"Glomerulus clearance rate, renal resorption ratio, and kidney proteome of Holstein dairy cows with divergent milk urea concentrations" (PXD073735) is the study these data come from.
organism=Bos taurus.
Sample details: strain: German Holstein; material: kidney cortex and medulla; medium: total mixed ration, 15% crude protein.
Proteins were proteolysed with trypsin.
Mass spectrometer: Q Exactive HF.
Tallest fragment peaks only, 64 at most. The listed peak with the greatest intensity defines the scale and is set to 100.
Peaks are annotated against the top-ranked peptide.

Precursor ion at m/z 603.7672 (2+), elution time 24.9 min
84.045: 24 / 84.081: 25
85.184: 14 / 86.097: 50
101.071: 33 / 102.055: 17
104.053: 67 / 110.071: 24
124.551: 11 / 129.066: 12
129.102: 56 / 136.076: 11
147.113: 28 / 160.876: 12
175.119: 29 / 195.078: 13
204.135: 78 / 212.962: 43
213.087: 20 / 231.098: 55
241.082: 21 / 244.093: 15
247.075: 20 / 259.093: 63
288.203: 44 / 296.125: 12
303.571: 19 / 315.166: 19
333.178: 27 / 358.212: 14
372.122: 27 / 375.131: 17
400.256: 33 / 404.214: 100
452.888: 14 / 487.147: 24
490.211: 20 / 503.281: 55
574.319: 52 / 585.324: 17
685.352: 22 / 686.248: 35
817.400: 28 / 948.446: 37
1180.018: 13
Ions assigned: 147.113 -> y1 +K | 204.135 -> y2 +G | 333.178 -> y3 +E | 404.214 -> y4 +A | 503.281 -> y5 +V | 574.319 -> y6 +A | 817.400 -> y8 +DQ | 948.446 -> y9 +M | 259.093 -> b2 +EE | 129.102 -> y1-H2O | 315.166 -> y3-H2O | 685.352 -> y7-NH3 | 241.082 -> b2-H2O | 372.122 -> b3-H2O | 487.147 -> b4-H2O | 686.248 -> b6-H2O | 102.055 -> a1 | 231.098 -> a2 | 244.093 -> int. DQ | 247.075 -> int. MD | 375.131 -> int. MDQ | 84.045 -> E-H2O immonium | 84.081 -> K-NH3 immonium | 101.071 -> Q immonium | 104.053 -> M immonium
Ranking:
* EEMDQAVAEGK, 0.99
Calculated mass: 1205.5234 Da | Mass error: -3.0 ppm | Intensity explained: 69% | Source protein: Bifunctional coenzyme A synthase (COASY, E1BEL9) | Residues: 453-463 | Protein's organism: Bos taurus | Order not fixed by the main ion series: D4-Q5